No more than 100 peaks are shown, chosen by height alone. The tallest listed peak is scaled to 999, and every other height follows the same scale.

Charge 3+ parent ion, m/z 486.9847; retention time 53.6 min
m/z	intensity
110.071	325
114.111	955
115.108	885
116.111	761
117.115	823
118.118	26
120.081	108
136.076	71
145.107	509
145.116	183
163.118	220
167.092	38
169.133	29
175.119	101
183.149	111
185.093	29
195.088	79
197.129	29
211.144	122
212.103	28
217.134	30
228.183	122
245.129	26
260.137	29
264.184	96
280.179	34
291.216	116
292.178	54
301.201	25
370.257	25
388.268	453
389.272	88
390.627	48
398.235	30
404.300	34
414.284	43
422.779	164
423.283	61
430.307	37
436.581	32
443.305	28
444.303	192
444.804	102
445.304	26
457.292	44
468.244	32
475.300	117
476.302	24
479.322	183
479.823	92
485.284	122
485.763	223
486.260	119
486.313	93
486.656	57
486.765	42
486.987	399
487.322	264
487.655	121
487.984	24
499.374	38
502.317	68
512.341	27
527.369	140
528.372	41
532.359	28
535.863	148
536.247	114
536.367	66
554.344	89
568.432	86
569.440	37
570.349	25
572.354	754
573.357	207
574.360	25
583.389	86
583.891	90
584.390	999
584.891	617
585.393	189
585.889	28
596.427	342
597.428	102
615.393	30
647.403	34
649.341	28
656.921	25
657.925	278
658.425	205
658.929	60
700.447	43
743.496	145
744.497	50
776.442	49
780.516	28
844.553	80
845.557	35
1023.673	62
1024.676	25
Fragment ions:
y_8++	584.390
reporter ion	114.111
reporter ion	115.108
reporter ion	117.115
reporter ion	116.111
y_4	572.354
y_8++ isotope	584.891
intact tag	145.107
y_2	388.268
p+++	486.987
PLLK[iTRAQ4plex] internal	596.427
p+++ isotope	487.322
y_4 isotope	573.357
b_5++	444.303
y_8++ 2nd isotope	585.393
y_6++	479.322
y_5++	422.779
y_7++	535.863
PL internal	211.144
p+++ 2nd isotope	487.655
y_3	475.300
y_1	291.216
PL-CO internal	183.149
Imm-F	120.081
PLLK[iTRAQ4plex] internal isotope	597.428
b_5++ isotope	444.804
a_1	264.184
y_6++ isotope	479.823
y_4-H2O	554.344
y_2 isotope	389.272
y_5	844.553
b_3	502.317
y_7++ isotope	536.367
y_5++ isotope	423.283
b_1	292.178
y_3-H2O	457.292
LLK[iTRAQ4plex] internal	499.374
y_5 isotope	845.557
PS internal	185.093
y_8++ 3rd isotope	585.889
PLLK[iTRAQ4plex]PS internal	780.516
reporter ion isotope	118.118
b_5++ 2nd isotope	445.304
y_2-H2O	370.257
y_4 2nd isotope	574.360
p+++ 3rd isotope	487.984
y_3 isotope	476.302
Possible peptides:
1) [iTRAQ4plex]-FPLLK[iTRAQ4plex]PSPK[iTRAQ4plex] (prob. 99%)
Elemental formula: C63[13C]9H119N14[15N]3O14 | Calculated monoisotopic mass: 1457.9335 Da | Error: -0.9 ppm | Cleavages seen: 8 of 8 | Protein: Isoleucine--tRNA ligase, mitochondrial (IARS2, Q9NSE4)

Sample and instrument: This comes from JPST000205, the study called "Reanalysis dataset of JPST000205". Derived from Homo sapiens. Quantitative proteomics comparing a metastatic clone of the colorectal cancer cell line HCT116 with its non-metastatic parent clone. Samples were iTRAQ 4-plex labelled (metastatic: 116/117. Sample details: strain: HCT116; material: cells; health: colorectal cancer; itraq mix: metastatic clone (116, 117) vs non-metastatic parent clone (114, 115). The digesting enzyme was trypsin. Spectra were acquired on LTQ Orbitrap Velos.